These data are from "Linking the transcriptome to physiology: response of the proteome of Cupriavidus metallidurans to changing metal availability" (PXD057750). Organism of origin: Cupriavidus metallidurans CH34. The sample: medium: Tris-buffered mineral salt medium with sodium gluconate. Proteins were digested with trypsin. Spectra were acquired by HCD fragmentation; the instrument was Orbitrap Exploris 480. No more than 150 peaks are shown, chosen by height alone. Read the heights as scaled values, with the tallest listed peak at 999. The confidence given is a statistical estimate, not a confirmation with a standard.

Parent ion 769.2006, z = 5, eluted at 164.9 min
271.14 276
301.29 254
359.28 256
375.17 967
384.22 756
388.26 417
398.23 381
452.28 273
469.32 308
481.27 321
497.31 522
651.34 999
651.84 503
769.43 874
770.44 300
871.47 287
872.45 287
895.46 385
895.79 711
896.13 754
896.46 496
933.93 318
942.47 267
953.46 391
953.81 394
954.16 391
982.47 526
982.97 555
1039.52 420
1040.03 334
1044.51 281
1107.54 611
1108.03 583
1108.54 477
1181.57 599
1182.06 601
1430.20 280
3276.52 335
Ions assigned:
- y_3 +LQK, 388.26
- y_10²⁺, 651.34
- y_16²⁺, 982.47
- y_18²⁺ +HL, 1107.54
- y_22³⁺, 895.46
- b_4, 384.22
- b_5 +L, 497.31
- b_8 +PYN, 871.47
- a_5, 469.32
- int(VGN), 271.14
- int(PYN), 375.17
- y_10²⁺ 13C, 651.84
- y_16²⁺ 13C, 982.97
Matches: {"IVGNLPYNISSPLLFHLVDFADDVRDQHFMLQK": "fairly confident, 90%"}
Modified residues: none; Formula: C177H269N45O49S; Calculated mass: 3840.9662 Da; Precursor mass error: +0.1 ppm; Backbone bonds with an ion: 8 of 32; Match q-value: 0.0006; Organism: Cupriavidus metallidurans; Precursor neutral mass: 3840.967 Da; Order taken from the database: I1-N4, P6-N8, I9-S11, P12-F15, H16-L17, V18-D23, V24-M30, L31-K33